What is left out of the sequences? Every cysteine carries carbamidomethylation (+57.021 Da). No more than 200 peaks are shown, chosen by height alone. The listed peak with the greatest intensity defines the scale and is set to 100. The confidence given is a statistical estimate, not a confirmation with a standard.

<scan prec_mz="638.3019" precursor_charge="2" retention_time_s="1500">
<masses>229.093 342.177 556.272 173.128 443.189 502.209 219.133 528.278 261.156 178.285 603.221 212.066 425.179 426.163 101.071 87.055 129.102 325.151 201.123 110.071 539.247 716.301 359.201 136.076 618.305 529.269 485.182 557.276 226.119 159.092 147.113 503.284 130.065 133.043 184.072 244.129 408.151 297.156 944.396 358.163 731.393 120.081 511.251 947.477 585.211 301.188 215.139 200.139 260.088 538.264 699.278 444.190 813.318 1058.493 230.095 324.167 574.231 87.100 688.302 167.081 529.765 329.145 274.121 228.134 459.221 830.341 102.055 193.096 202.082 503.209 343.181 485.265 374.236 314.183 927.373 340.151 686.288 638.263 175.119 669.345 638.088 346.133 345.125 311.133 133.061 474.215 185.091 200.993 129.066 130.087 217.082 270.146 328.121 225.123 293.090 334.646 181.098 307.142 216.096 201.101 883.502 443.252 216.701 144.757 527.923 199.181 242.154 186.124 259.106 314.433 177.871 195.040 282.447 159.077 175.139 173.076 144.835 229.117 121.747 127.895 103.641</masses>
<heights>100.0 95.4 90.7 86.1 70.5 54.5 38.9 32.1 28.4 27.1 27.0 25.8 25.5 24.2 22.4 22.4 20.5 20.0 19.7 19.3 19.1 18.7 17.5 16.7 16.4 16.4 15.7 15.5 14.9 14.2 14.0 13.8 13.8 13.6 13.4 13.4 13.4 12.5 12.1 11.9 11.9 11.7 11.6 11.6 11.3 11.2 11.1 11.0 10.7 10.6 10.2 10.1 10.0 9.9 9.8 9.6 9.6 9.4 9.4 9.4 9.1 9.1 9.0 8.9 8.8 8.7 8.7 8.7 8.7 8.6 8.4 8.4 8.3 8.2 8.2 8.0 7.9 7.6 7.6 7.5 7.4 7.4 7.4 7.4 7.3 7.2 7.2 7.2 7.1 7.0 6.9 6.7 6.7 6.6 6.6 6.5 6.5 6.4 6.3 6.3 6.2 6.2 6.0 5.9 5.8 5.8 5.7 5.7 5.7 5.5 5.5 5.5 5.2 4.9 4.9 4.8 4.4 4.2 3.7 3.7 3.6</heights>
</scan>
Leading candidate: NNLCPSGSNIIS [almost certain, 99%]
Mods: only the fixed ones; Explained intensity: 41%; Bonds covered: 7 of 11; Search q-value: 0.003; Protein match: CD81 antigen (CD81, P60033); Precursor neutral mass: 1274.589 Da; Termini: one end was not made by the enzyme; Residues whose order the peaks leave open: P5-S6, G7-S8, I11-S12
Peak annotations: 229.093: b2 | 342.177: b3 | 556.272: int PSGSNI | 443.189: int PSGSN | 502.209: b4 | 219.133: y2 | 212.066: b2-NH3 | 87.055: a1 | 325.151: b3-NH3 | 201.123: y2-H2O | 485.182: b4-NH3 | 557.276: int PSGSNI isotope | 133.043: immonium C(cam) | 944.396: b9 | 444.190: int PSGSN isotope | 813.318: b8-NH3 | 230.095: b2 isotope | 324.167: b3-H2O | 329.145: int PSGS | 830.341: b8 | 503.209: b4 isotope | 343.181: b3 isotope | 314.183: a3 | 927.373: b9-NH3 | 686.288: b6 | 346.133: int SGSN | 345.125: int CPS | 474.215: a4 | 201.101: a2 | 259.106: int GSN

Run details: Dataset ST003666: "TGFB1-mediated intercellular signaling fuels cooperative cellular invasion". Origin (species): Homo sapiens. Recorded for this sample: material: conditioned medium; strain: leader subpopulation. Digested with trypsin. Instrument used: Thermo Orbitrap Fusion Lumos Tribrid. Fragmentation used: HCD.